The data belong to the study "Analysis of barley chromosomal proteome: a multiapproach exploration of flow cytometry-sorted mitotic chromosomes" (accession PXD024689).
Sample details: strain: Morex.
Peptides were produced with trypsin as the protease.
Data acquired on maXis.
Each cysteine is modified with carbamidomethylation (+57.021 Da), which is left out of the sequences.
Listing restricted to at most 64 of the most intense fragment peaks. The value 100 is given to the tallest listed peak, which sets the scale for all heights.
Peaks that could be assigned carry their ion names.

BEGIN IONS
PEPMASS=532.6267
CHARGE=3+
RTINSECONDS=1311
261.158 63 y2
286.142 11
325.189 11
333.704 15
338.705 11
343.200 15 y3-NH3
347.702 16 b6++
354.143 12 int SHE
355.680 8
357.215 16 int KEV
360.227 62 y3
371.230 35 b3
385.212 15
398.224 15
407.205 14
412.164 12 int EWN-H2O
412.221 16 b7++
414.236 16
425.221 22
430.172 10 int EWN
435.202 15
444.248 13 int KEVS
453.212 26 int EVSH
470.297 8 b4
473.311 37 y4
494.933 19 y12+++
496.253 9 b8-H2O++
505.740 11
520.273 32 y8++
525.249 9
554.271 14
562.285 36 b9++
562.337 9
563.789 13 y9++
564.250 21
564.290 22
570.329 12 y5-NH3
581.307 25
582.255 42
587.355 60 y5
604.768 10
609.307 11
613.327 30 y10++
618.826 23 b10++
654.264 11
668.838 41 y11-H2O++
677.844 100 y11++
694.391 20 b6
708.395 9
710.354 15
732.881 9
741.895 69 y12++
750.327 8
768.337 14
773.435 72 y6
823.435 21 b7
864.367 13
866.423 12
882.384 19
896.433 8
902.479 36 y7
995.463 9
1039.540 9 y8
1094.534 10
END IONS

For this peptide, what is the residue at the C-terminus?
Lysine, i.e. K.

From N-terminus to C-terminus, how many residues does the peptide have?
The peptide is 13 residues long.

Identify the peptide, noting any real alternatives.
IKEVSHEWNLVNK, confident, 99%